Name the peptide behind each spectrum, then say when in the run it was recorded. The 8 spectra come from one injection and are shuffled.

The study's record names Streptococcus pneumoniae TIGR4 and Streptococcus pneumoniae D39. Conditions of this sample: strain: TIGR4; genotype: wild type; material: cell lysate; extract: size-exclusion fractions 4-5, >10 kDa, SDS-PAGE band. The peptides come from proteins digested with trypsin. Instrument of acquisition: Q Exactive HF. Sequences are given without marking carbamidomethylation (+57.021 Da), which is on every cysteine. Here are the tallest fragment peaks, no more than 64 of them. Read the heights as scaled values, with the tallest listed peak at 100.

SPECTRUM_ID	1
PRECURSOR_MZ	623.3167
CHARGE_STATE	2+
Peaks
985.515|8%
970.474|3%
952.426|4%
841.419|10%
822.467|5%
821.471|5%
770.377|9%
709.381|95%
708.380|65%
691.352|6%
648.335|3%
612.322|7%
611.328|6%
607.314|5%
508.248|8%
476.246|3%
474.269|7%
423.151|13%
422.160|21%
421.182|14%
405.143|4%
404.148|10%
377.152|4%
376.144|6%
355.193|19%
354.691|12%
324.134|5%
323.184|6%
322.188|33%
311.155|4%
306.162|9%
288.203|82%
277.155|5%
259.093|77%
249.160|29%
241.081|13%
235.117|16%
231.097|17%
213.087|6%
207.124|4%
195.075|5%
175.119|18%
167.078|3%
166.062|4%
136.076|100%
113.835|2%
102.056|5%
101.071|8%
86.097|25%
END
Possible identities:
1. LYQAYVADFR - confident
Fragment matches: 86.097 = immonium L/I | 101.071 = immonium Q | 136.076 = immonium Y | 175.119 = y1 | 249.160 = a2 | 277.155 = b2 | 322.188 = y2 | 476.246 = b4 | 508.248 = y4 | 607.314 = y5 | 770.377 = y6 | 841.419 = y7
Recorded at 65.2 min

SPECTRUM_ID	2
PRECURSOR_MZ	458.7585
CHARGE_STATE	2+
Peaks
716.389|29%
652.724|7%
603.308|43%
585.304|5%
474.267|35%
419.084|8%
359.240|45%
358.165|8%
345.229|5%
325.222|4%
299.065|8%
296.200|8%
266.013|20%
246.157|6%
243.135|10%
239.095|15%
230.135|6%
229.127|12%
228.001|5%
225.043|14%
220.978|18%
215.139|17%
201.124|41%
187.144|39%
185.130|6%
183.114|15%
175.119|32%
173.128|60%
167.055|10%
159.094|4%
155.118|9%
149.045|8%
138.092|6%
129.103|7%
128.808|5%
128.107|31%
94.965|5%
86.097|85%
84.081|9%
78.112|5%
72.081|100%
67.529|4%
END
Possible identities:
1. VTIEDLAR - confident
Fragment matches: 72.081 = immonium V | 86.097 = immonium L/I | 173.128 = a2 | 175.119 = y1 | 183.114 = b2-H2O | 185.130 = int(LA) | 187.144 = int(TI-CO) | 201.124 = b2 | 215.139 = int(TI) | 229.127 = y2-NH3 | 243.135 = int(IE) | 246.157 = y2 | 296.200 = b3-H2O | 359.240 = y3 | 474.267 = y4 | 585.304 = y5-H2O | 603.308 = y5 | 716.389 = y6
Recorded at 54.4 min

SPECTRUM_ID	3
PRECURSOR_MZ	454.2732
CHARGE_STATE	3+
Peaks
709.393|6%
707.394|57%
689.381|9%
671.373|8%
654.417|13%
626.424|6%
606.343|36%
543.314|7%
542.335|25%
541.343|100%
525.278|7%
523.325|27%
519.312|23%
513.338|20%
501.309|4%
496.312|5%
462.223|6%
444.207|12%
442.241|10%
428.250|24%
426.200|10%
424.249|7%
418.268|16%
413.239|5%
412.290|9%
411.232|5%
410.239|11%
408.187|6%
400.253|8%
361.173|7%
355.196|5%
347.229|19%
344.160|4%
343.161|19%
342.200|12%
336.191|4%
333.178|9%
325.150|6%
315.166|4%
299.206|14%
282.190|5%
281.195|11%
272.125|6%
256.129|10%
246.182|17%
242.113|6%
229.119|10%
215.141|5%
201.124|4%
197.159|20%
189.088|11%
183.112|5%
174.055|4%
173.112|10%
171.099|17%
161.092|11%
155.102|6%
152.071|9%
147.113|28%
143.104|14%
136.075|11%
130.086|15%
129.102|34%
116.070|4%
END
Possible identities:
1. KAVELITSTATVK - confident
Fragment matches: 129.102 = y1-H2O | 130.086 = y1-NH3 | 147.113 = y1 | 161.092 = int(TS-CO) | 183.112 = b2-NH3 | 189.088 = int(TS) | 201.124 = y4-NH3++ | 215.141 = int(IT) | 229.119 = int(VE) | 246.182 = y2 | 281.195 = b3-H2O | 299.206 = b3 | 342.200 = int(VEL) | 347.229 = y3 | 361.173 = int(TSTA) | 400.253 = y4-H2O | 410.239 = b4-H2O | 413.239 = b8-NH3++ | 418.268 = y4 | 428.250 = b4 | 501.309 = y5-H2O | 513.338 = a5 | 519.312 = y5 | 523.325 = b5-H2O | 541.343 = b5 | 606.343 = y6 | 626.424 = a6 | 654.417 = b6 | 689.381 = y7-H2O | 707.394 = y7
Recorded at 53.0 min

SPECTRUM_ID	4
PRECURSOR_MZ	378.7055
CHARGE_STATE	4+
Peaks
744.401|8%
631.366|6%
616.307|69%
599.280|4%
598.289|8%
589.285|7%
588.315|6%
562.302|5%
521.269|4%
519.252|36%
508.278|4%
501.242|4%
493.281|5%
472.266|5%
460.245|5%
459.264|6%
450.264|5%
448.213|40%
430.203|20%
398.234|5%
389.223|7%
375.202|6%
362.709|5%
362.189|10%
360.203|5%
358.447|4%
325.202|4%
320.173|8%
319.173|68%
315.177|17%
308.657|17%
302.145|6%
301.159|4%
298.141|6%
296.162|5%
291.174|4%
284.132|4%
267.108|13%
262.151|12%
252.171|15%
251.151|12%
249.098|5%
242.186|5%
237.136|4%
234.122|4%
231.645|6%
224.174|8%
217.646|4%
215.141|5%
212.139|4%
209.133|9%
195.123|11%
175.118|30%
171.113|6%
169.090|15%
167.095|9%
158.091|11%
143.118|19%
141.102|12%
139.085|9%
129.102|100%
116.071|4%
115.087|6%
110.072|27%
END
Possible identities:
1. M[Oxidation]KLHELKPAEGSR - confident
Fragment matches: 110.072 = immonium H | 158.091 = y1-NH3 | 175.118 = y1 | 212.139 = b2-CH4SO | 242.186 = int(KL) | 249.098 = int(HE-H2O) | 251.151 = int(LH) | 262.151 = y2 | 267.108 = int(HE) | 298.141 = int(PAE) | 301.159 = y3-H2O | 302.145 = y3-NH3 | 308.657 = y6++ | 319.173 = y3 | 362.709 = precursor-CH4SO++++ | 375.202 = y10+++ | 389.223 = b3 | 430.203 = y4-H2O | 448.213 = y4 | 493.281 = int(LHEL) | 501.242 = y5-H2O | 508.278 = b4-H2O | 519.252 = y5 | 562.302 = y10++ | 588.315 = b10-H2O++ | 598.289 = y6-H2O | 599.280 = y6-NH3 | 616.307 = y6 | 744.401 = y7
Recorded at 36.0 min

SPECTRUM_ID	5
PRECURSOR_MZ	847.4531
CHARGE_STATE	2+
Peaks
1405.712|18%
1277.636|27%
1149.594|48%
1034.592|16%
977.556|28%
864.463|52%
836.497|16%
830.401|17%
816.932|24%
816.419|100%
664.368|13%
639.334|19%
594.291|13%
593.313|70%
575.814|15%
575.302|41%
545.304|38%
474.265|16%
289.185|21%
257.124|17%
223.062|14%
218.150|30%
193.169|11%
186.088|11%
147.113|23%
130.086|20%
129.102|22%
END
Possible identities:
1. RHALDASILGDAGQAAK - confident
Fragment matches: 129.102 = y1-H2O | 130.086 = y1-NH3 | 147.113 = y1 | 186.088 = int(GQ) | 218.150 = y2 | 257.124 = int(AGQ) | 289.185 = y3 | 474.265 = y5 | 545.304 = y6 | 575.302 = b11++ | 593.313 = b5 | 639.334 = b13++ | 864.463 = b8 | 977.556 = b9 | 1034.592 = b10 | 1149.594 = b11 | 1277.636 = b13 | 1405.712 = b14
Recorded at 55.8 min

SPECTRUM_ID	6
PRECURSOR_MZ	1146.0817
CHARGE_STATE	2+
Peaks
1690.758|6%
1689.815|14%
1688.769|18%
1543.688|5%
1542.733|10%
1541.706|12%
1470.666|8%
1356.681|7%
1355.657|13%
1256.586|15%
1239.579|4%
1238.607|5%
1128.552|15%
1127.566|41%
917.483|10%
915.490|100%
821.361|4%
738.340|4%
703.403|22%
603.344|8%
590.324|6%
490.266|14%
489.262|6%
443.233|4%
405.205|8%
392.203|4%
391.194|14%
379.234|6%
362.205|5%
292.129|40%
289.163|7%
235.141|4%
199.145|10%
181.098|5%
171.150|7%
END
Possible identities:
1. VVYQIFADVEPDPDITTVNR - confident
Fragment matches: 171.150 = a2 | 199.145 = b2 | 289.163 = y2 | 292.129 = int(YQ) | 362.205 = b3 | 391.194 = int(VYQ) | 490.266 = b4 | 590.324 = y5 | 603.344 = b5 | 703.403 = y6 | 915.490 = y8 | 1127.566 = y10 | 1238.607 = y11-H2O | 1239.579 = y11-NH3 | 1355.657 = y12
Recorded at 79.3 min

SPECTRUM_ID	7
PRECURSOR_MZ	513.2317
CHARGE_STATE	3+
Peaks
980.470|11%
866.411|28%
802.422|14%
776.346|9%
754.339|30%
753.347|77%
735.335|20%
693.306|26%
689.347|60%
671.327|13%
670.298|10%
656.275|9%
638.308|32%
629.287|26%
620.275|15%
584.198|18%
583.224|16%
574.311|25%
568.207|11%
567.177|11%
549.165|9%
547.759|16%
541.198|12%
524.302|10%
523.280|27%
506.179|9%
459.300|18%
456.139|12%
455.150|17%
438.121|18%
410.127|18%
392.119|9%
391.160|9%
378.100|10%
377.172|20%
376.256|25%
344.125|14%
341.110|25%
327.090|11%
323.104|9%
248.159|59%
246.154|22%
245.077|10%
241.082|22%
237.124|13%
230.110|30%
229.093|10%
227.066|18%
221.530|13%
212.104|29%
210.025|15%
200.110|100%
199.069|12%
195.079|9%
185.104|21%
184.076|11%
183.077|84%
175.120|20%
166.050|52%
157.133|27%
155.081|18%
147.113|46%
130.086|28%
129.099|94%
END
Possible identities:
1. AQEDNNLDDM[Oxidation]KTK - confident
Fragment matches: 130.086 = y1-NH3 | 147.113 = y1 | 183.077 = b2-NH3 | 248.159 = y2 | 376.256 = y3 | 377.172 = y6++ | 541.198 = b5-NH3 | 547.759 = y9++ | 638.308 = y5 | 689.347 = y6-CH4SO | 735.335 = y6-H2O | 753.347 = y6 | 980.470 = y8
Recorded at 13.0 min

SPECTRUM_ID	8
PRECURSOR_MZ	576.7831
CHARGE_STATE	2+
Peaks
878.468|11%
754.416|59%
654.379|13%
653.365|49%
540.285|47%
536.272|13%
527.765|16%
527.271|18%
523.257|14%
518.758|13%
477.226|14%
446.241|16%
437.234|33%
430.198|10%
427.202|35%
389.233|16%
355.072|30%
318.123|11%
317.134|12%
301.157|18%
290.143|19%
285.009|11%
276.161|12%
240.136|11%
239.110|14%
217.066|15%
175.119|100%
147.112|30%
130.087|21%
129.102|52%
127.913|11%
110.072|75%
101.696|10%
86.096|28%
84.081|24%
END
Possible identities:
1. M[Oxidation]NHTIIHDR - confident
Fragment matches: 86.096 = immonium L/I | 110.072 = immonium H | 175.119 = y1 | 290.143 = y2 | 427.202 = y3 | 437.234 = y7-H2O++ | 446.241 = y7++ | 523.257 = y4-NH3 | 540.285 = y4 | 653.365 = y5 | 754.416 = y6
Recorded at 14.0 min